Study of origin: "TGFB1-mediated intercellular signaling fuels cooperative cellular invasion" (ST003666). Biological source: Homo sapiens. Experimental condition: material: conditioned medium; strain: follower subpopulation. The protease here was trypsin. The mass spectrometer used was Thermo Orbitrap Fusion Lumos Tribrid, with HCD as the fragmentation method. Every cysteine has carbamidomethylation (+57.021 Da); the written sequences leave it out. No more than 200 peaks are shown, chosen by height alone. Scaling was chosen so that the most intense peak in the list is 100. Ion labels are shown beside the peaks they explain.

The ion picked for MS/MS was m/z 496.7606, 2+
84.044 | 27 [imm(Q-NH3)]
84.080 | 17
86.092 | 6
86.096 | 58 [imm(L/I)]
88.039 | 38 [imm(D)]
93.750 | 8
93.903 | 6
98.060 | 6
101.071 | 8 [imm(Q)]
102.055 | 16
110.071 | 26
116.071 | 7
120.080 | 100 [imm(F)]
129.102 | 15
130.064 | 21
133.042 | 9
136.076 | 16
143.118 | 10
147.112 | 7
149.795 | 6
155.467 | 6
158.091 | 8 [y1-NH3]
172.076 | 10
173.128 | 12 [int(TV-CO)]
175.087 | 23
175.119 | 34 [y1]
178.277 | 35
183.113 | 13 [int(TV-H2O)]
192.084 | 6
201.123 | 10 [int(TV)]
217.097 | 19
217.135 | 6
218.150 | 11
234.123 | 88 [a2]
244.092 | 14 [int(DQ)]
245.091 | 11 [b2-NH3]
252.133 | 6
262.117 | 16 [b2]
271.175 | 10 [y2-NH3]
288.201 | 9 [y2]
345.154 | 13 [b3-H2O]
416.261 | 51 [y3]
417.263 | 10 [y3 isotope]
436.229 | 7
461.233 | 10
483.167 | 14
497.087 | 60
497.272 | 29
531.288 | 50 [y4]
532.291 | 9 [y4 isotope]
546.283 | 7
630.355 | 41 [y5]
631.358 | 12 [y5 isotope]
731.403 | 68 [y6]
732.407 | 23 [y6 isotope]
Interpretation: NFTVDQIR
Confidence: near certain
Mods: none
Molecular formula: C43H69N13O14
Monoisotopic mass: 991.5087 Da
Matched intensity: 63%
Bond coverage: 6 of 7
Protein: Elongation factor 2 (EEF2, P13639)
Residues: 3-10
Observed mass: 991.507 Da
Termini: one end was not made by the enzyme
Residues the ladder does not order: N1-F2